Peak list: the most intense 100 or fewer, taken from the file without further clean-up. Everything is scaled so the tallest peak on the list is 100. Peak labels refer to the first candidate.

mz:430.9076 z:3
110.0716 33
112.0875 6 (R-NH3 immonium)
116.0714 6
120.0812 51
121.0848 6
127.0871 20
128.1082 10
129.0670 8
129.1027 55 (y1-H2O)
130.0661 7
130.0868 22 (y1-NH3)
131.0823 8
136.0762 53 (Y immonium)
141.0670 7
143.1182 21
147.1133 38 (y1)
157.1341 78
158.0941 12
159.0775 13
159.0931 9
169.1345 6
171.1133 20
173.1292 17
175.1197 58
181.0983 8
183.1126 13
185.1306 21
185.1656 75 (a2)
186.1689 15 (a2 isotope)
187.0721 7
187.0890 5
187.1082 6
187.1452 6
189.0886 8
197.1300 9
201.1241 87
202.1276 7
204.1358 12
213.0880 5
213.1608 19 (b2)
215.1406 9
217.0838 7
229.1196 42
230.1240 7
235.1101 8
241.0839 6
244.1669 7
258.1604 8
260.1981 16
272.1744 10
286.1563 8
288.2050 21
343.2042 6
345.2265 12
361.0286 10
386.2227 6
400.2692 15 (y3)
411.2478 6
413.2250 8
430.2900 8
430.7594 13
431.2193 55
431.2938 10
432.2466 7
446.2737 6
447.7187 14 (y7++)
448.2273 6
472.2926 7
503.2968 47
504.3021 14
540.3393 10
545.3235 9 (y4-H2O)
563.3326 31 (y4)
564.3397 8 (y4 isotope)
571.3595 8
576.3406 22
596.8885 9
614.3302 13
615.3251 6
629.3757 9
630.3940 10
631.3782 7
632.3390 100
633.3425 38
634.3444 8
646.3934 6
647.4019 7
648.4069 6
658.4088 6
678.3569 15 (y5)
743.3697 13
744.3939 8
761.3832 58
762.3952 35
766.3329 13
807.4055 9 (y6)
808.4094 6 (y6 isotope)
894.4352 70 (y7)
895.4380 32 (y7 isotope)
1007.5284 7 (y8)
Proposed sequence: IVAISEDYPRK [confident]
Monoisotopic mass: 1289.6980 Da
Mass error: +2.3 ppm
Cleavages seen: 8 of 10
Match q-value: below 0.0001
Taxon: Homo sapiens
Precursor neutral mass: 1289.701 Da

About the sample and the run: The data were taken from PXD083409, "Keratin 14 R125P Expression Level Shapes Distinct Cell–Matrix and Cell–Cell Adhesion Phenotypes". The biological source of the sample is Homo sapiens. Recorded for this sample: material: integrin adhesion complexes from keratinocytes; time: 72 h culture; extract: DTBP-crosslinked integrin adhesion complex isolation, in-gel trypsin digestion. Proteolytic enzyme: trypsin. Acquired on Q Exactive HF.